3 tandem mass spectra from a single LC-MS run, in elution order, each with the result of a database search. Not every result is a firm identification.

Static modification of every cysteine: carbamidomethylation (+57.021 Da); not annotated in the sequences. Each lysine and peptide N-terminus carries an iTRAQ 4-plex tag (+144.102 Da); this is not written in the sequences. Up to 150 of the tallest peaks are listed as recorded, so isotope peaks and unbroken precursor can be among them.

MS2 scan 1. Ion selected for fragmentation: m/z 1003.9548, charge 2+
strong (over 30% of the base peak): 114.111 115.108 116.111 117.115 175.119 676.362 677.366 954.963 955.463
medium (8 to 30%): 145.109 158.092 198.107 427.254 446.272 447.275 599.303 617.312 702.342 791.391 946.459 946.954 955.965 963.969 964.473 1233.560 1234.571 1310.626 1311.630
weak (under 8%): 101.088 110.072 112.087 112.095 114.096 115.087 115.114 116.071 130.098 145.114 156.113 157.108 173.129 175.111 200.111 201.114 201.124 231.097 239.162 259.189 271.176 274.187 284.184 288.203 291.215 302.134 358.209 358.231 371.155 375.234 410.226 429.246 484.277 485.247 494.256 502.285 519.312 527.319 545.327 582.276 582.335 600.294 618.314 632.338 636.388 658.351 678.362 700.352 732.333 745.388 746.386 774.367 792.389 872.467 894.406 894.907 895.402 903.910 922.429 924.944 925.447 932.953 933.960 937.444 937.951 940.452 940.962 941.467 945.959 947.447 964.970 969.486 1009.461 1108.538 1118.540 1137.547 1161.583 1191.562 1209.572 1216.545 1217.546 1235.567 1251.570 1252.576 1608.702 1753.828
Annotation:
y1 +R	175.119
y2 +I	288.203
y3 +S	375.234
y4 +A	446.272
y6 +TE	676.362
y7 +D	791.391
y8 +M	922.429
y9 +S	1009.461
y11 +SI	1209.572
y12 +T	1310.626
b2 +RG	358.231
y1-H2O	157.108
y1-NH3	158.092
y2-NH3	271.176
y3-NH3	358.209
y4-NH3	429.246
y6-H2O	658.351
y7-NH3	774.367
y11-H2O	1191.562
b3-H3PO4	427.254
b4-H3PO4	484.277
b5-H3PO4	599.303
b6-H3PO4	700.352
b9-H3PO4 2+	494.256
b10-H3PO4	1118.540
b11-H3PO4	1233.560
b13-H3PO4 2+	732.333
parent-H3PO4 2+	954.963
internal-SI-CO	173.129
internal-SI	201.124
internal-TE	231.097
internal-TEA	302.134
immonium R-NH3	112.087
intact tag	145.109
reporter ion	114.111
reporter ion	115.108
reporter ion	115.114
reporter ion	116.111
reporter ion	117.115
y4 13C	447.275
y6 13C	677.366
y7 13C	792.389
parent-H3PO4 2+ 13C	955.463
parent-H3PO4 2+ 13C2	955.965
b11-H3PO4 13C	1234.571
b11-H3PO4 13C2	1235.567
y12 13C	1311.630
Shortlist:
#1 RGS(ph)GDTSISMDTEASIR, probability 50%
#2 RGSGDT(ph)SISMDTEASIR, probability 35%
#3 RGSGDTS(ph)ISMDTEASIR, probability 15%
Same sequence; the site is what is uncertain.

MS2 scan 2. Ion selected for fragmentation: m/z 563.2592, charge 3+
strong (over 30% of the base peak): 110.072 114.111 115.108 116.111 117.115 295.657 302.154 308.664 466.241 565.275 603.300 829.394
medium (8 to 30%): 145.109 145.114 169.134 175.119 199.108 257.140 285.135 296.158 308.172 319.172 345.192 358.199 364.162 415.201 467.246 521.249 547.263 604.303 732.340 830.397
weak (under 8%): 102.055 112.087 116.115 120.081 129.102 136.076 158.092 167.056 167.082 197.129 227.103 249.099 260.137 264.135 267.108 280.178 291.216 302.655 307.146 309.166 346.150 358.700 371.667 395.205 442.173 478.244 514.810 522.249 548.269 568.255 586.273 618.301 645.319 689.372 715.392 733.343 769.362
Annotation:
y1 +R	175.119
y3 +GS	319.172
y4 +F	466.241
y5 +H	603.300
y5 2+	302.154
y6 +E	732.340
y7 +P	829.394
y7 2+	415.201
b1 +Y	308.172
b2 +S	395.205
y1-NH3	158.092
y5-NH3	586.273
b3-H2O	478.244
b4-H3PO4	565.275
a1	280.178
internal-PV-CO	169.134
internal-PV	197.129
internal-PE-CO	199.108
internal-PE	227.103
internal-EH-H2O	249.099
internal-HF-CO	257.140
internal-EH	267.108
internal-HF	285.135
internal-PEH-H2O	346.150
internal-PEH	364.162
internal-PEHFG	568.255
immonium E	102.055
immonium H	110.072
immonium R-NH3	112.087
immonium F	120.081
immonium Y	136.076
intact tag	145.109
reporter ion	114.111
reporter ion	115.108
reporter ion	116.111
reporter ion	116.115
reporter ion	117.115
y5 2+ 13C	302.655
y4 13C	467.246
y5 13C	604.303
y6 13C	733.343
y7 13C	830.397
Shortlist:
#1 YSTS(ph)PVPEHFGSR, probability 75%
#2 YST(ph)SPVPEHFGSR, probability 20%
Same sequence; the site is what is uncertain.

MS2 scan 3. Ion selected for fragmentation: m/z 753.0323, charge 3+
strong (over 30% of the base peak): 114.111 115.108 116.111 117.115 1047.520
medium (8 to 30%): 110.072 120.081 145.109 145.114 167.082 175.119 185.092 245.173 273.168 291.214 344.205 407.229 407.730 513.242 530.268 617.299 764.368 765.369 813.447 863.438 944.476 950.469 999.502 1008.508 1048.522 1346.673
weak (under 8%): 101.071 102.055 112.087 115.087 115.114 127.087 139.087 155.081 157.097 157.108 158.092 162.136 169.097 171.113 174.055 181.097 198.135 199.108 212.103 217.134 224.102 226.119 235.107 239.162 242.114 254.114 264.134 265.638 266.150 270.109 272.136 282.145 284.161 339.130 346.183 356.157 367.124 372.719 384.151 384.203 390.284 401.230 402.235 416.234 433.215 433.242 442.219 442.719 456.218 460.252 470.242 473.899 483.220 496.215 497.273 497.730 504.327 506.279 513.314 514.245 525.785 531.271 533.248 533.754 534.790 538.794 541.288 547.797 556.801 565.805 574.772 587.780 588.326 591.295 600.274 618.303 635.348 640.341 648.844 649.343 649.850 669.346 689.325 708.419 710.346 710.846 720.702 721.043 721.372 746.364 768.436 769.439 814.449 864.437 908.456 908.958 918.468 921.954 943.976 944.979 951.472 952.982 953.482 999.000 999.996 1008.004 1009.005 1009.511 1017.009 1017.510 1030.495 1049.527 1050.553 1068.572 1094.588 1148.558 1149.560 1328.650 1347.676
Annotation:
y1 +R	175.119
y3 +GN	346.183
y4 +S	433.215
y5 +P	530.268
y5 2+	265.638
y6 +S	617.299
y7 +F	764.368
y8 +V	863.438
y9 +S	950.469
y10 +P	1047.520
y13 +PTT	1346.673
b1 +Q	273.168
b2 +A	344.205
b4 +PF	588.326
b5 2+ +R	372.719
b6 2+ +S(ph)	456.218
y1-H2O	157.108
y1-NH3	158.092
y2-NH3	272.136
y5-NH3	513.242
y6-NH3	600.274
y7-H2O	746.364
y10-NH3	1030.495
y13-H2O	1328.650
y17-H3PO4 2+	908.456
y18-H3PO4 2+	943.976
b6-H3PO4	813.447
b6-H3PO4 2+	407.229
b8-H3PO4 2+	506.279
b9-H3PO4 2+	556.801
b11-H3PO4 2+	648.844
b11-NH3 2+	689.325
a1	245.173
internal-PS-CO	157.097
internal-PS-H2O	167.082
internal-AP	169.097
internal-PT-CO	171.113
internal-PT-H2O	181.097
internal-PS	185.092
internal-PT	199.108
internal-PSG-H2O	224.102
internal-FS	235.107
internal-PSG	242.114
internal-PSV-H2O	266.150
internal-PSV	284.161
internal-PSGN	356.157
internal-PFR	401.230
immonium Q	101.071
immonium R-NH3	112.087
immonium F	120.081
intact tag	145.109
reporter ion	114.111
reporter ion	115.108
reporter ion	115.114
reporter ion	116.111
reporter ion	117.115
internal-PFR 13C	402.235
b6-H3PO4 2+ 13C	407.730
y5-NH3 13C	514.245
y5 13C	531.271
y6 13C	618.303
b11-H3PO4 2+ 13C	649.343
b11-H3PO4 2+ 13C2	649.850
y7 13C	765.369
b6-H3PO4 13C	814.449
y8 13C	864.437
y17-H3PO4 2+ 13C	908.958
y18-H3PO4 2+ 13C	944.476
y18-H3PO4 2+ 13C2	944.979
y9 13C	951.472
y10 13C	1048.522
y10 13C2	1049.527
y13 13C	1347.676
Shortlist:
#1 QAPFRS(ph)PTTPSVFSPSGNR, probability 99%
Mods: phosphorylation on S6; Calculated monoisotopic mass: 2256.0810 Da; Matched intensity: 73%; Bond coverage: 14 of 18; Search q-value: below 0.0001

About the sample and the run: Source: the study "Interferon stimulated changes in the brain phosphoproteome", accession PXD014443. The origin of the sample is Mus musculus. Experimental condition: material: primary astrocytes; extract: singly phosphorylated peptides; fraction: 2. Enzymatic digestion was performed using trypsin. Data were collected on Q Exactive.